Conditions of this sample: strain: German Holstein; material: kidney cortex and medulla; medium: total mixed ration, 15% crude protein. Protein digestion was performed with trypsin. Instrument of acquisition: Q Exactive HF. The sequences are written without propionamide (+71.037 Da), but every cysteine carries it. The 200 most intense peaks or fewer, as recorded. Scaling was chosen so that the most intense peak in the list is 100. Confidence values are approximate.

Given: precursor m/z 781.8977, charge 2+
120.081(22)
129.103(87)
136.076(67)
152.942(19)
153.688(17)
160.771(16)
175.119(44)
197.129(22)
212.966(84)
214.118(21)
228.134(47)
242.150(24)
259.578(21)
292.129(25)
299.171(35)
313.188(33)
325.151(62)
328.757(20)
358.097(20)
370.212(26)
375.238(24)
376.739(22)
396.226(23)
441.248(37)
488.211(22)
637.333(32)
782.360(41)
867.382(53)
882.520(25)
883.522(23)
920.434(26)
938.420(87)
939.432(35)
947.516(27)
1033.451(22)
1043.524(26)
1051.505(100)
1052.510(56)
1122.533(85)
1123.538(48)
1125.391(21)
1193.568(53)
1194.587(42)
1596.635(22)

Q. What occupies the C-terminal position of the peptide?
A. Arginine, i.e. R.

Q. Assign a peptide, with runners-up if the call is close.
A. AAVQAALADDFDTVR
Probability: 99%

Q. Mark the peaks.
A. 1051.505 y9, 938.420 y8, 1122.533 y10, 1052.510 y9 isotope, 1193.568 y11, 867.382 y7, 1123.538 y10 isotope, 228.134 internal VQ, 175.119 y1, 441.248 b5, 299.171 internal AVQ, 637.333 y5, 370.212 b4, 242.150 b3, 375.238 y3, 120.081 immonium F

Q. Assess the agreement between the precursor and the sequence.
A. The calculated m/z is 781.8941, so the error is +4.6 ppm.

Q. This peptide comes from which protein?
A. Cysteine--tRNA ligase, mitochondrial (CARS2, Q2KIF8), residues 396 to 410.

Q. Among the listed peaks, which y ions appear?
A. y1, y3, y5, y7, y8, y9, y10 and y11.

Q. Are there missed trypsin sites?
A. No site was missed.